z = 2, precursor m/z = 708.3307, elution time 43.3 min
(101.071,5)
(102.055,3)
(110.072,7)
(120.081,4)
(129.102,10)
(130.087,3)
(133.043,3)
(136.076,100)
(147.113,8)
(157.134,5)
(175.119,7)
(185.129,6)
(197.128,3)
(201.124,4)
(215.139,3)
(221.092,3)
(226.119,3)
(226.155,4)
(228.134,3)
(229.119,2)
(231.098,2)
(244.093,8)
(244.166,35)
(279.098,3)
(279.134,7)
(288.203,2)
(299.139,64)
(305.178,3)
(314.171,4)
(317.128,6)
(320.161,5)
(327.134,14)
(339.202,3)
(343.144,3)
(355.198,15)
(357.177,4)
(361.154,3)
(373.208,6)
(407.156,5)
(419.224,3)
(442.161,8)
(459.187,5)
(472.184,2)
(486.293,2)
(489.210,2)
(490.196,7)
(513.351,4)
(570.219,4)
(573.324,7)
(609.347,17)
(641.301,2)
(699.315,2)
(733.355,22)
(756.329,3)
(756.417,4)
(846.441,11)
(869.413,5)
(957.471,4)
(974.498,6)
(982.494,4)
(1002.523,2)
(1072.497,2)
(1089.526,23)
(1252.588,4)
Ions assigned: 101.071: Q immonium, 102.055: E immonium, 129.102: y1-H2O, 130.087: y1-NH3, 133.043: C(cam) immonium, 136.076: Y immonium, 147.113: y1, 201.124: int(SI), 226.155: y2-H2O, 244.093: int(DQ), 244.166: y2, 279.098: int(YD), 299.139: a2, 327.134: b2, 343.144: int(IC[+57.0215]S-H2O), 355.198: y3-H2O, 357.177: int(DQI), 361.154: int(IC[+57.0215]S), 373.208: y3, 407.156: int(YDQ), 442.161: b3, 486.293: y4, 489.210: int(QIC[+57.0215]S), 490.196: int(C[+57.0215]SIE), 570.219: b4, 573.324: y5, 733.355: y6, 846.441: y7, 957.471: y8-NH3, 974.498: y8, 1072.497: y9-NH3, 1089.526: y9, 1252.588: y10
Peptide call: YYDQIC[+57.0215]SIEPK
Certainty: confident, 99%
PTMs: carbamidomethylation on C6
Monoisotopic mass: 1414.6439 Da
Mass error: +2.1 ppm
Explained intensity: 75%
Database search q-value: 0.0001
From protein: Programmed cell death 6-interacting protein (Pdcd6ip, Q9WU78)
Observed mass: 1414.647 Da

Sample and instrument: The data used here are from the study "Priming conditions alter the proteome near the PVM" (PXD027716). Source species: Mus musculus. Protease: trypsin. Fragmentation by HCD; spectra measured on Q Exactive HF.